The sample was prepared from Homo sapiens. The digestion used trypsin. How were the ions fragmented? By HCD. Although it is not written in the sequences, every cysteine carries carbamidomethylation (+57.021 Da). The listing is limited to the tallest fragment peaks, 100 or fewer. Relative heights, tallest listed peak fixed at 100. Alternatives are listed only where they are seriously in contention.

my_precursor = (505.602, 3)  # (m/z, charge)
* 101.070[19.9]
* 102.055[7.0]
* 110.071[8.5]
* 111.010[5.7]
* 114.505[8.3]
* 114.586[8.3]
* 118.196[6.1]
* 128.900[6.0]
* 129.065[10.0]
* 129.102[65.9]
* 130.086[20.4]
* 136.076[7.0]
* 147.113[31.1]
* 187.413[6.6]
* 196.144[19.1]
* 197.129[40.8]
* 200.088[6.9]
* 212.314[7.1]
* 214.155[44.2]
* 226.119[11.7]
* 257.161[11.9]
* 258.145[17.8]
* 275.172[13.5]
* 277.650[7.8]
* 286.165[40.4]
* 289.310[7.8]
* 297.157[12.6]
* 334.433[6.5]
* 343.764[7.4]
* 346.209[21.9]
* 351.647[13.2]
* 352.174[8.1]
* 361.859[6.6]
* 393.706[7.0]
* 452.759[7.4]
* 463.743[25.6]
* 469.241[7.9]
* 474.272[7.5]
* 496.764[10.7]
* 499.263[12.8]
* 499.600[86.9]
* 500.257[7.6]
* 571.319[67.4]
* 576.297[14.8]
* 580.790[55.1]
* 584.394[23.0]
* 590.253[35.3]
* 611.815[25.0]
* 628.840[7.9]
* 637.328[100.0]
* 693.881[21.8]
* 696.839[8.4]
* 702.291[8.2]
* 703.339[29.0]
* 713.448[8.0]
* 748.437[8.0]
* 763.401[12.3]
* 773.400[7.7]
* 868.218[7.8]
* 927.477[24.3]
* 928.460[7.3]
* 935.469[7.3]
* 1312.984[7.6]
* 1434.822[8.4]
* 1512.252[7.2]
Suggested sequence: QILGRSSSDPQAQK
Confidence in the match: 0.99
Elemental formula: C62H107N21O23
Theoretical neutral mass: 1513.7849 Da
Backbone bonds with an ion: 8 of 13
From protein: Heat shock 70 kDa protein 14 (HSPA14, Q0VDF9)
Organism: Homo sapiens
Observed mass: 1513.784 Da
What each peak is: y1+ 147.113, y2+ 275.172, y3+ 346.209, y4+ 474.272, y5+ 571.319, y5++ 286.165, y11++ 580.790, y12++ 637.328, y13++ 693.881, y1-H2O+ 129.102, y1-NH3+ 130.086, y2-H2O+ 257.161, y2-NH3+ 258.145, y5-NH3++ 277.650, b9-H2O++ 463.743, b11-H2O++ 576.297, b12-H2O++ 611.815, a1+ 101.070, a2+ 214.155, precursor-H2O+++ 499.600, internal PQ 226.119, internal PQA 297.157